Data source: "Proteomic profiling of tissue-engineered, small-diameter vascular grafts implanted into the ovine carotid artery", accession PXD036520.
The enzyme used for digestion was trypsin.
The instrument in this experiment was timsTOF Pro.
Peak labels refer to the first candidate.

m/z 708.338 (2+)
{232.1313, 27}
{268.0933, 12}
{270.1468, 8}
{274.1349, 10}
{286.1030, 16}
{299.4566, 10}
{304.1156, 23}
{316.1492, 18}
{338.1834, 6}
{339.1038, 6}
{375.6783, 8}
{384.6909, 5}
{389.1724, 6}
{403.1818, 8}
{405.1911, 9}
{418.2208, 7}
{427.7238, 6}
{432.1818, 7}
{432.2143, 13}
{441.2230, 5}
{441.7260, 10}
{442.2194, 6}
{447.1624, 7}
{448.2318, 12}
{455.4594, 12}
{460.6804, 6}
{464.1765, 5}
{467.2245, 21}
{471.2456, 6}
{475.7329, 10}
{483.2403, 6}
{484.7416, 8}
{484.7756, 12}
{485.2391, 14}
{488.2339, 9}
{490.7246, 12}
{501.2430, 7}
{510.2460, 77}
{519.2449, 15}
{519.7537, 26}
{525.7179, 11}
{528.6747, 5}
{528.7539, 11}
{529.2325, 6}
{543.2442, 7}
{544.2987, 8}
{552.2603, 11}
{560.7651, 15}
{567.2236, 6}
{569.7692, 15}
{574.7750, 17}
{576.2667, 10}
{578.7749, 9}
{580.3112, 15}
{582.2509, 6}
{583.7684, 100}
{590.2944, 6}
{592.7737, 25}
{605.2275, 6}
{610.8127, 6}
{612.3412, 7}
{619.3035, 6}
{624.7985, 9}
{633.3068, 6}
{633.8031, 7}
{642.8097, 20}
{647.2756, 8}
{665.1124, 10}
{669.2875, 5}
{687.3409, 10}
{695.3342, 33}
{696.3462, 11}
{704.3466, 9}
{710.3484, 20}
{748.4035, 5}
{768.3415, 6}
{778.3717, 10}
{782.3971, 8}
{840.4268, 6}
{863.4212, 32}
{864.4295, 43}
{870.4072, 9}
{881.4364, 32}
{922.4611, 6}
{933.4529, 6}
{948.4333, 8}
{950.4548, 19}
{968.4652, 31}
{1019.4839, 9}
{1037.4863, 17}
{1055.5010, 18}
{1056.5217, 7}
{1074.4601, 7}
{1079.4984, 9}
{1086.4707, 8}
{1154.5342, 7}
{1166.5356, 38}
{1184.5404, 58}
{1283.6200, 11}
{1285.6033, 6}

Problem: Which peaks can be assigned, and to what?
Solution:
- 232.1313: y2
- 338.1834: b3
- 467.2245: b4
- 580.3112: b5
- 695.3342: b6
- 881.4364: b8
- 441.2230: b8++
- 968.4652: b9
- 484.7416: b9++
- 1055.5010: b10
- 1184.5404: b11
- 592.7737: b11++
- 1283.6200: b12
- 863.4212: b8-H2O
- 432.2143: b8-H2O++
- 950.4548: b9-H2O
- 475.7329: b9-H2O++
- 1037.4863: b10-H2O
- 519.2449: b10-H2O++
- 1166.5356: b11-H2O
- 583.7684: b11-H2O++
- 633.3068: b12-H2O++
- 286.1030: int SSE-H2O
- 304.1156: int SSE
- 316.1492: int LDS
- 403.1818: int VSSE
- 633.8031: b12-H2O++ isotope

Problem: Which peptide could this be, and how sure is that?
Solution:
- ISHELDSVSSEVN | near certain

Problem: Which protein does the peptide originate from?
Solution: Osteopontin (SPP1, Q9XSY9), residues 266 to 278; number of other genes with the same peptide: 1.

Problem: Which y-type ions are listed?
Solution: y2.